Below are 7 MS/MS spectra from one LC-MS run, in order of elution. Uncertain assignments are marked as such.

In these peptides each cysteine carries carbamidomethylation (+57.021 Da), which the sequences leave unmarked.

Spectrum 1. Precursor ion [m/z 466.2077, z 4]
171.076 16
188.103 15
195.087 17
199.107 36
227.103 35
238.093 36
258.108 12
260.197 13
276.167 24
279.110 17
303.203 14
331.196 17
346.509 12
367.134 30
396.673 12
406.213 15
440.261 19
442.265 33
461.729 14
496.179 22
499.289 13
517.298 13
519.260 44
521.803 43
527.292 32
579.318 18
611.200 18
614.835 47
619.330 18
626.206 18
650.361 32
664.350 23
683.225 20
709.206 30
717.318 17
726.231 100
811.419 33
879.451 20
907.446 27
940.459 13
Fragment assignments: {"195.087": "internal-HG", "199.107": "internal-PE-CO", "227.103": "internal-PE", "238.093": "b2", "303.203": "y3", "346.509": "y9+++", "367.134": "b3", "406.213": "y7++", "440.261": "y4", "461.729": "y8-H2O++", "496.179": "b4", "519.260": "y9++", "527.292": "y5", "611.200": "b5", "664.350": "y6", "726.231": "b6", "811.419": "y7", "940.459": "y8"}
Call: [+43.0058]-GHEEDDVPEFHSHGVK (likely, 80%); or something unlisted (unlikely, 20%)

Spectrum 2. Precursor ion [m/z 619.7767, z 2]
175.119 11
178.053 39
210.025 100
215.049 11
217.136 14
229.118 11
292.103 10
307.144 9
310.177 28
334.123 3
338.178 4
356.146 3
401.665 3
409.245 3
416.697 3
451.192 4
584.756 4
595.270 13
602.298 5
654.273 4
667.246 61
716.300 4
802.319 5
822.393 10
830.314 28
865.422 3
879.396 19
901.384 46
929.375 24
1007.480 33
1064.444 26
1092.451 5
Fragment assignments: {"310.177": "y2", "409.245": "y3", "667.246": "b7", "802.319": "a8", "822.393": "y6", "830.314": "b8", "901.384": "a9", "929.375": "b9", "1007.480": "y9", "1064.444": "a10", "1092.451": "b10"}
Call: ACGAGLDYVYK with a sodium ion in place of a proton (+21.982 Da) (unlocalised) (probable, 90%)

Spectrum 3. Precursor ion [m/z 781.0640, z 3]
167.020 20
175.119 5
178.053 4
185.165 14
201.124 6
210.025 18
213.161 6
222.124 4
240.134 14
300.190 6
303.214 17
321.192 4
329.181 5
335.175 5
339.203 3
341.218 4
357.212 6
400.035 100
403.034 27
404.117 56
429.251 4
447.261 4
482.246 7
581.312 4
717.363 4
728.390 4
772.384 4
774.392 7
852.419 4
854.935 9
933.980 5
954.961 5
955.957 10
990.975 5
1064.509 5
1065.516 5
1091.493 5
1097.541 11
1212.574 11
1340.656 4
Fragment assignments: {"175.119": "y1", "185.165": "a2", "213.161": "b2", "303.214": "y2", "854.935": "y15++", "933.980": "y17++", "1064.509": "y19++", "1097.541": "y9", "1212.574": "y10", "1340.656": "y11"}
Call: LVTCSAPTGIKN[+0.9840]GYMTINDKR selected as M+1 (likely, 65%); or something unlisted (unlikely, 35%)

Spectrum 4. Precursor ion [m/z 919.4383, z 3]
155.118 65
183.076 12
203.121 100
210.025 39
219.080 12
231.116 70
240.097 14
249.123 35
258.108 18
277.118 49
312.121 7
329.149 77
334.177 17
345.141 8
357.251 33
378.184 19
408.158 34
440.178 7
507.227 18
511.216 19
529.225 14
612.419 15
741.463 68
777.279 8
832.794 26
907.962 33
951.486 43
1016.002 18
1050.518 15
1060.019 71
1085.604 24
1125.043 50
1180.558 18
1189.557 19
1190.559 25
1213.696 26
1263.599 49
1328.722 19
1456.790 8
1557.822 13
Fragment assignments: {"203.121": "a2", "219.080": "internal-MS", "231.116": "b2", "240.097": "internal-GAE-H2O", "249.123": "internal-FE-CO", "258.108": "internal-GAE", "277.118": "internal-FE", "345.141": "internal-TQD", "357.251": "y3", "378.184": "b3", "408.158": "internal-MFE", "507.227": "b4", "612.419": "y5", "741.463": "y6", "907.962": "y16++", "951.486": "y17++", "1016.002": "y18++", "1050.518": "y19-H2O++", "1085.604": "y9", "1125.043": "y20++", "1180.558": "y21-H2O++", "1189.557": "y21++", "1213.696": "y10", "1328.722": "y11", "1456.790": "y12", "1557.822": "y13"}
Call: VMFEMSESGAETQDKTQDERVPLK selected as M+1 (confident, 99%)
Protein's organism: Salmo salar

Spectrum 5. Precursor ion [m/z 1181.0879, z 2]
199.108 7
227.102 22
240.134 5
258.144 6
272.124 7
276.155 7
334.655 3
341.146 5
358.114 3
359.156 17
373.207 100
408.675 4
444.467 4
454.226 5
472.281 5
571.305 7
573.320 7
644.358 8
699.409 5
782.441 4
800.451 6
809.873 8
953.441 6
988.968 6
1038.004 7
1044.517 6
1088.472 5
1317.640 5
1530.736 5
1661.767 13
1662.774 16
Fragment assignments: {"199.108": "internal-PE-CO", "227.102": "internal-PE", "240.134": "b3-H2O", "258.144": "b3", "272.124": "internal-AEA", "276.155": "y2", "359.156": "internal-SAEA", "373.207": "y3", "472.281": "y4", "571.305": "b6", "573.320": "y5", "644.358": "y6", "699.409": "b7", "782.441": "b8-H2O", "800.451": "b8", "1044.517": "b10", "1317.640": "b12", "1661.767": "y15", "1662.774": "y15 13C"}
Call: VSAEALKTEDLCGNEVATVPEK selected as M+1 (confident, 99%)

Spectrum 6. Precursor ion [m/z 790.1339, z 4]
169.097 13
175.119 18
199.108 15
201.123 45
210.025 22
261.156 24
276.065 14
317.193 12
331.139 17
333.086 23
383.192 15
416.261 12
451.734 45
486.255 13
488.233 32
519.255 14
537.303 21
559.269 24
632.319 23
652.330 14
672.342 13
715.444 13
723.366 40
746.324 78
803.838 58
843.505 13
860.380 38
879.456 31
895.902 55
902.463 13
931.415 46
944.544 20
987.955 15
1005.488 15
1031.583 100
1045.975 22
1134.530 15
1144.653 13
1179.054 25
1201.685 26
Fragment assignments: {"169.097": "internal-PA", "175.119": "y1", "201.123": "a2", "276.065": "internal-DC", "383.192": "internal-PAVD", "451.734": "y7++", "486.255": "b4", "632.319": "y5", "672.342": "b5", "746.324": "y12++", "803.838": "y13++", "860.380": "y14++", "895.902": "y15++", "902.463": "y7", "931.415": "y16++", "987.955": "y17++", "1179.054": "y21++"}
Call: DIKEWKPAVDLAAIDCANEDNRPICSR selected as M+1 (probable, 90%)
Protein's organism: Salmo salar

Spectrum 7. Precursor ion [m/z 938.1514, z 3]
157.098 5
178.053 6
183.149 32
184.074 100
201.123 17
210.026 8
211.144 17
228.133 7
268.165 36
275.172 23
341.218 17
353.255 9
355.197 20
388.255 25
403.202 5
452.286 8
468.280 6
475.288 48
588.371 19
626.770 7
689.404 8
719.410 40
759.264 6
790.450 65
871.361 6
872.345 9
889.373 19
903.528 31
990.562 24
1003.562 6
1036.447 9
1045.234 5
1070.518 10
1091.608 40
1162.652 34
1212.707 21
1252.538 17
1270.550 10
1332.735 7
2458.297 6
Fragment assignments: {"183.149": "internal-PL-CO", "201.123": "y2-NH3", "211.144": "internal-PL", "228.133": "internal-NI", "268.165": "internal-PLG", "275.172": "y3", "355.197": "internal-SPLG", "388.255": "y4", "403.202": "internal-SLAM", "452.286": "internal-PLGIA", "475.288": "y5", "588.371": "y6", "719.410": "y7", "759.264": "b7-NH3", "790.450": "y8", "871.361": "b8-H2O", "872.345": "b8-NH3", "889.373": "b8", "903.528": "y9", "990.562": "y10", "1036.447": "b9", "1091.608": "y11", "1162.652": "y12", "1252.538": "b11-H2O", "1270.550": "b11", "1332.735": "y14"}
Call: AN[+0.9840]TENMNIFFSPLGIATSLAMLSLGAK (possible, 45%); or ANTEN[+0.9840]MNIFFSPLGIATSLAMLSLGAK (unlikely, 35%); or ANTENMN[+0.9840]IFFSPLGIATSLAMLSLGAK (unlikely, 15%)
The doubt is over which residue is modified.
Protein's organism: Salmo salar

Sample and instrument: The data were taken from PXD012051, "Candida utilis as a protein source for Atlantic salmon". Species sampled: Salmo salar. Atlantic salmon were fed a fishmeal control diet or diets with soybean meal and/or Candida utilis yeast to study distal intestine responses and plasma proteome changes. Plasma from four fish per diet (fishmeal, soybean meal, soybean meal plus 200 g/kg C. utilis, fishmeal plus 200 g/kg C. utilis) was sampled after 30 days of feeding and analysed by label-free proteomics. Sample conditions: material: blood plasma. The digest was prepared with trypsin. Instrument for these spectra: Q Exactive.